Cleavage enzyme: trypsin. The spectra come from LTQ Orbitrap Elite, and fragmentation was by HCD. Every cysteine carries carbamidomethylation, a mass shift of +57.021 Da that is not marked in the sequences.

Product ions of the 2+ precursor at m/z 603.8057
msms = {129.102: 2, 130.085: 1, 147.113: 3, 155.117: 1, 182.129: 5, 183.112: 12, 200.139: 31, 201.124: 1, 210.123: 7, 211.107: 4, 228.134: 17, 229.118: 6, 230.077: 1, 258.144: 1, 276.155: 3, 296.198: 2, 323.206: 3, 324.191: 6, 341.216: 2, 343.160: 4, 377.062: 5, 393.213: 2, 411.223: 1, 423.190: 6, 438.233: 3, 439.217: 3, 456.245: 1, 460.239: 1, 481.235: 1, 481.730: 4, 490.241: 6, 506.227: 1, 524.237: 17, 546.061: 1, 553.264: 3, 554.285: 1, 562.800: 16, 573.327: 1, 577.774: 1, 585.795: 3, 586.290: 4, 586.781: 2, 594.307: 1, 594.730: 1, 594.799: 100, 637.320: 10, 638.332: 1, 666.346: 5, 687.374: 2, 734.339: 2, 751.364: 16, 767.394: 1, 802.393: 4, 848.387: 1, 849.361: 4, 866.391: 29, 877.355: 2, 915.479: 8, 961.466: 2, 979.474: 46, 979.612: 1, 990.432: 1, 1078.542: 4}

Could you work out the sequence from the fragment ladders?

From precursor m/z 603.8057 and charge 2+, the neutral mass comes to 1205.597 Da.

y series, C-terminal end first, starting from the mass of water plus a proton (19.018):
y1 147.113: +128.095 = K
y2 276.155: +129.042 = E
y3 423.190: +147.035 = M(+15.99)
y4 524.237: +101.047 = T
y5 637.320: +113.083 = L/I
y6 751.364: +114.044 = N
y7 866.391: +115.027 = D
y8 979.474: +113.083 = L/I
y9 1078.542: +99.068 = V
Whole peptide (MH+) minus the last y ion: 128.06 = Q

b series (read from the N-terminus; start 1.007, a proton):
b2 228.134: +227.127 = maybe A + R, or L/I + N, or Q + V; order not shown
b3 341.216: +113.082 = L/I
b4 456.245: +115.029 = D

The matched peptide reads QVLDNLTM(+15.99)EK and has a calculated mass of 1205.596 Da. The mass differences alone cannot distinguish L from I.

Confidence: 99%
Fragment annotation:
129.102	y1-18
130.085	y1-17
147.113	y1
200.139	a2
201.124	int LD-28
210.123	b2-18
211.107	b2-17
228.134	b2
229.118	int LD
230.077	int DN
258.144	y2-18
276.155	y2
323.206	b3-18
324.191	b3-17
341.216	b3
343.160	int LDN
423.190	y3
438.233	b4-18
439.217	b4-17
456.245	b4
460.239	y4-64
481.235	y8-18(2+)
481.730	y8-17(2+)
490.241	y8(2+)
506.227	y4-18
524.237	y4
553.264	b5-17
573.327	y5-64
594.799	precursor-18(2+)
637.320	y5
666.346	b6-17
734.339	y6-17
751.364	y6
767.394	b7-17
802.393	y7-64
848.387	y7-18
849.361	y7-17
866.391	y7
915.479	y8-64
961.466	y8-18
979.474	y8
1078.542	y9